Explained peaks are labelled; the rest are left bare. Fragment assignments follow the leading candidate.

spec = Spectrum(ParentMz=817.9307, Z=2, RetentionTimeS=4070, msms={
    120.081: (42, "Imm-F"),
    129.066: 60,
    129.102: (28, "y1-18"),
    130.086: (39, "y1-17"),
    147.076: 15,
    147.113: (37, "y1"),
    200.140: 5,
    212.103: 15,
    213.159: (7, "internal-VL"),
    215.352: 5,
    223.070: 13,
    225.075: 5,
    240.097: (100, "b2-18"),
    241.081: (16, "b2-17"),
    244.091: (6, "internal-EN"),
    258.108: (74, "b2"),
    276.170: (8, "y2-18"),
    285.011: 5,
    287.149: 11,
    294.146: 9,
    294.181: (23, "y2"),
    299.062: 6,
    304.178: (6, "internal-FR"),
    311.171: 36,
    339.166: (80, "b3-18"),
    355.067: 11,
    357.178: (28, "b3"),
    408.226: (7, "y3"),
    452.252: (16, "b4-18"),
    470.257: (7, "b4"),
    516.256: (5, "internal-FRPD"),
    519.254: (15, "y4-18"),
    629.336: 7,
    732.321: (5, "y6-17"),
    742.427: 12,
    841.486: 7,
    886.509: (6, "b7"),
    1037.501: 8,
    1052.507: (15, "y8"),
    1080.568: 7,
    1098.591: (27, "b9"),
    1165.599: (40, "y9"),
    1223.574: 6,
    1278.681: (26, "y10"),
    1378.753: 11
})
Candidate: EQVLLFRPDENFK - 99%
PTMs: none
Monoisotopic mass: 1633.8464 Da
Precursor error: +0.3 ppm
Matched intensity: 72%
From protein: Branched-chain-amino-acid aminotransferase (ilvE, A0A0B6AH93)
Species: Priestia megaterium
Order taken from the database: E1-Q2, F6-R7, P8-D9

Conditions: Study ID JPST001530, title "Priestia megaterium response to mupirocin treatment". Species sampled: Priestia megaterium NBRC 15308 = ATCC 14581. The study examines the expression of two isoleucyl-tRNA synthetase genes (ileS1, constitutive; ileS2, stress-induced and conferring mupirocin resistance) in Priestia megaterium. Cells were grown under control conditions and with mupirocin, and their proteomes were analysed. Experimental condition: strain: NBRC 15308 (ATCC 14581). The protease here was trypsin. What were the spectra measured on? Q Exactive.